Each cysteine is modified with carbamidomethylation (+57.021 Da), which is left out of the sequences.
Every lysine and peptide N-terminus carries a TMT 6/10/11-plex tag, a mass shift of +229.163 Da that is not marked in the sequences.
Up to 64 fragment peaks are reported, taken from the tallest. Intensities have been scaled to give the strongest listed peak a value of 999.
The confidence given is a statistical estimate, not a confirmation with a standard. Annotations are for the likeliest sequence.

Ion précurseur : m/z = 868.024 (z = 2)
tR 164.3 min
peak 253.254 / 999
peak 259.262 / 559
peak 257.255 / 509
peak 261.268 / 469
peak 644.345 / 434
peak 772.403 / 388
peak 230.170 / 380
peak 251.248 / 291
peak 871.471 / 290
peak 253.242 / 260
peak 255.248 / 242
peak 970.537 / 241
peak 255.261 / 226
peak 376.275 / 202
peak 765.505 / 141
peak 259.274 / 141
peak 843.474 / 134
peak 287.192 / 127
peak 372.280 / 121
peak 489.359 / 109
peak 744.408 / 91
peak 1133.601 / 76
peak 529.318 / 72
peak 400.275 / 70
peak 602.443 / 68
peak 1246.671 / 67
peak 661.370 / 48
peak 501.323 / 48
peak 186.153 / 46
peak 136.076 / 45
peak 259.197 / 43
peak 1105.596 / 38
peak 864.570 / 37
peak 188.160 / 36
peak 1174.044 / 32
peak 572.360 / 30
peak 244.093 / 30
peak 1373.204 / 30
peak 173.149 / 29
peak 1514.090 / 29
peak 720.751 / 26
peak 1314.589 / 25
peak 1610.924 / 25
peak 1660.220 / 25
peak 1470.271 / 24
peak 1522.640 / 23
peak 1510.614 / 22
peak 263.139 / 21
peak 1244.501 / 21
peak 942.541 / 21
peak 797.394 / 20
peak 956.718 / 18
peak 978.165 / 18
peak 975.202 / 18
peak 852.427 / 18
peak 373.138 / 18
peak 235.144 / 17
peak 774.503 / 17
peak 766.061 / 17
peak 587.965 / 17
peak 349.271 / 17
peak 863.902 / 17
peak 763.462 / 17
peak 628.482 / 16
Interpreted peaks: y1 +K at 376.275; y2 +L at 489.359; y3 +L at 602.443; y4 +Y at 765.505; y5 +V at 864.570; b1 +G at 287.192; b2 +L at 400.275; b3 +E at 529.318; b4 +D at 644.345; b5 +Q at 772.403; b6 +V at 871.471; b7 +V at 970.537; b8 +Y at 1133.601; a1 at 259.197; a2 at 372.280; a3 at 501.323; a5 at 744.408; a6 at 843.474; a7 at 942.541; internal-EDQ at 373.138; imm Y at 136.076; tag ion at 230.170
Sequence: GLEDQVVYLLK
ID confidence: 99%
Elemental formula: C75[13C]8H137N15[15N]2O22 | Bond coverage: 10 of 10 | Neutral mass: 1734.033 Da | Order not fixed by the main ion series: none

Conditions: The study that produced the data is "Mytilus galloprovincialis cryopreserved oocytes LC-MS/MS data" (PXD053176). Species sampled: Mytilus galloprovincialis. Recorded for this sample: material: oocytes; multiplexed conditions: seawater control, DMSO 1.5 M, ethylene glycol 1.5 M, each cryoprotectant with flash freezing or monitored slow freezing; fraction: 5. Peptides were generated by digestion with trypsin. What were the spectra measured on? LTQ Orbitrap Elite.